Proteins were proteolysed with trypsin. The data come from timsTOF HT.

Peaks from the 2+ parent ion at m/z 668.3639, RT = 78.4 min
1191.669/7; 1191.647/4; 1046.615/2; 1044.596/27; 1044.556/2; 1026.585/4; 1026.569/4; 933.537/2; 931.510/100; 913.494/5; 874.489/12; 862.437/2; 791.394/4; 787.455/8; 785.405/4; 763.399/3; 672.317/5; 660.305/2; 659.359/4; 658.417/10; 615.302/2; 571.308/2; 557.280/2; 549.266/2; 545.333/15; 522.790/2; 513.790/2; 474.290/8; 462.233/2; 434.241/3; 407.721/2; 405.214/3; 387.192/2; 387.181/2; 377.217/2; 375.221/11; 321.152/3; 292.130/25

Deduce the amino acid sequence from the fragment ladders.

Since the precursor at m/z 668.3639 has charge 2+, its neutral mass is 1334.713 Da.

Stepping through the y ions from the C-terminus, beginning from water plus a proton (19.018):
y(n) 375.221: +356.203 = a gap of unknown composition
y(n) 474.290: +99.069 = V
y(n) 545.333: +71.043 = A
y(n) 658.417: +113.084 = L/I
y(n) 787.455: +129.038 = E
y(n) 874.489: +87.034 = S
y(n) 931.510: +57.021 = G
y(n) 1044.596: +113.086 = L/I
y(n) 1191.669: +147.073 = F
The whole peptide (MH+) lies 144.05 above the last y ion, matching a gap that fits G + S (order open)

For the b series, read from the N-terminus and start from a proton (1.007):
b(n) 292.130: +291.123 = a gap that fits Q + Y (order open)
b(n) 405.214: +113.084 = L/I
b(n) 462.233: +57.019 = G
b(n) 549.266: +87.033 = S
b(n) 791.394: +242.128 = a gap that fits E + L/I, or K + N (order open)
b(n) 862.437: +71.043 = A

Reading, N- to C-terminus: <144.05>FLGSELAV<356.203> (unresolved stretches are given as masses). I and L are not distinguished.

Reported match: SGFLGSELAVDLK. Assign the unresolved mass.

SG accounts for the 144.05 gap (calc. 144.053).
DLK accounts for the 356.203 gap (calc. 356.206).
Peptide mass: 1334.708 Da (calculated).

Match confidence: 99%
Fragment assignments: 931.51 y9 | 1044.60 y10 | 292.13 b3 | 545.33 y5 | 874.49 y8 | 375.22 y3 | 658.42 y6 | 474.29 y4 | 787.46 y7 | 1191.67 y11 | 913.49 y9-H2O | 659.36 precursor-H2O++ | 1026.59 y10-H2O | 791.39 b8 | 763.40 a8 | 434.24 a5 | 405.21 b4 | 377.22 a4 | 862.44 b9 | 549.27 b6 | 462.23 b5 | 660.31 b7-H2O | 513.79 y10-H2O++